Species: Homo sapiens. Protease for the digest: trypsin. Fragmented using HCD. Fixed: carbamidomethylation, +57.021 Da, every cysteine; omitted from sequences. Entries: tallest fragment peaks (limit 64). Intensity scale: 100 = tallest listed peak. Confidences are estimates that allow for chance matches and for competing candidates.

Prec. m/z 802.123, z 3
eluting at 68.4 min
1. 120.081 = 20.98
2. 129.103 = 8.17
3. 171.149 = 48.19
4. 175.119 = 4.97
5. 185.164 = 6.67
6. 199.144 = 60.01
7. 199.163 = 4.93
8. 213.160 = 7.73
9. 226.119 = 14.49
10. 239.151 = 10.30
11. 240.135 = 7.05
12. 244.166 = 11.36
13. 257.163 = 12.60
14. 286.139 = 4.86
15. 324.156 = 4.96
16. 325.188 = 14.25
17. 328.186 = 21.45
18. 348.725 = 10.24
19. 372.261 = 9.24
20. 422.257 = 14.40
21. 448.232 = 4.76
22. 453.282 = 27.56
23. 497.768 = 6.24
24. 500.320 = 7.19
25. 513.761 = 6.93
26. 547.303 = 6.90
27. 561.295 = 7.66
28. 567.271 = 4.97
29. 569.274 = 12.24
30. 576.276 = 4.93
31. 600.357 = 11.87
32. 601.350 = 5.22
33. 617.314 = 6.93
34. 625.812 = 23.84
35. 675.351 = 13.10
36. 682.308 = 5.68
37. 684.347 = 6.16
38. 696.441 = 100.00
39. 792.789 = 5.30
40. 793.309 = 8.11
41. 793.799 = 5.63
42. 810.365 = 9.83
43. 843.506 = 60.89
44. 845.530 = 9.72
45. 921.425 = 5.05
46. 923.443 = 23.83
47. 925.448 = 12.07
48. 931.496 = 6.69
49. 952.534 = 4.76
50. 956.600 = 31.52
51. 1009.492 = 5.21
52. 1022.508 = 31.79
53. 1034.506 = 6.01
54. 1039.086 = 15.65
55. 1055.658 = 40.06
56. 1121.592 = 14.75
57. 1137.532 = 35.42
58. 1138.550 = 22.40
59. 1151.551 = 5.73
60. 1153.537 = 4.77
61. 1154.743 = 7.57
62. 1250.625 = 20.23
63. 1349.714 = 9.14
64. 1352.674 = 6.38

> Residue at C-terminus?
Lysine, K.

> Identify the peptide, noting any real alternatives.
1. VVEPPEKDDQLVVLFPVQKPK	99%

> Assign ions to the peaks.
696.441 = y6 | 843.506 = y7 | 199.144 = b2 | 171.149 = a2 | 1055.658 = y9 | 1137.532 = b10 | 956.600 = y8 | 453.282 = int. PVQK | 625.812 = b11^2 | 328.186 = b3 | 120.081 = imm(F) | 1250.625 = b11 | 1039.086 = y18^2 | 422.257 = y7^2 | 325.188 = int. PVQ | 675.351 = b12^2 | 257.163 = int. QK | 569.274 = b10^2 | 244.166 = y2 | 348.725 = y6^2 | 372.261 = y3 | 1349.714 = b12 | 129.103 = y1-18 | 213.160 = int. LV | 1154.743 = y10 | 500.320 = y4 | 617.314 = b11-17^2 | 185.164 = int. LV-28 | 682.308 = int. PPEKDD | 1009.492 = b9 | 324.156 = int. EPP